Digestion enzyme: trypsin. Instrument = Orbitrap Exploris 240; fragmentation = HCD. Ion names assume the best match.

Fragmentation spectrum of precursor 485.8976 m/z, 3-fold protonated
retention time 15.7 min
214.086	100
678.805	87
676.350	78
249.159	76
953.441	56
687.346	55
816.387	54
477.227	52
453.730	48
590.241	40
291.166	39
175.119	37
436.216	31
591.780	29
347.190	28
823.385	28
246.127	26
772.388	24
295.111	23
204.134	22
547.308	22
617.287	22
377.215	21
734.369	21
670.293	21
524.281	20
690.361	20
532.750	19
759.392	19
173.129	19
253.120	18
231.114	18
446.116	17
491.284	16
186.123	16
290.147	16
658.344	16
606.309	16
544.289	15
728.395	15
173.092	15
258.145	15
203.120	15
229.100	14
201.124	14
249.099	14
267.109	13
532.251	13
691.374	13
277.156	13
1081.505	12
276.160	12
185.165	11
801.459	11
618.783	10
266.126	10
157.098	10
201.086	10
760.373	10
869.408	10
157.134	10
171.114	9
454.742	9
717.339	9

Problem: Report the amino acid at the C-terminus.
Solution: Arginine (R).

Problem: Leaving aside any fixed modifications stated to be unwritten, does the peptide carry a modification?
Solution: Yes, it is modified: propionamide on C2.

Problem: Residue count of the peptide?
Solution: It has 11 residues.

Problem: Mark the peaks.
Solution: y1 (175.119), a2 (246.127), y3 (377.215), y7++ (477.227), y4 (524.281), y8-H2O++ (532.251), y9++ (591.780), y10-NH3++ (670.293), y10++ (678.805), y5 (687.346), y6 (816.387), y7 (953.441), y8 (1081.505)

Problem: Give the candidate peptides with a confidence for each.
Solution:
1) VC(pam)TQHEYFTTR (0.90)
Likely interfering peptide: FM(ox)ETVAEK/2 at m/z 485.73, with b2 (295.111), y3 (347.190), y5 (547.308), y6 (676.350), y7 (823.385)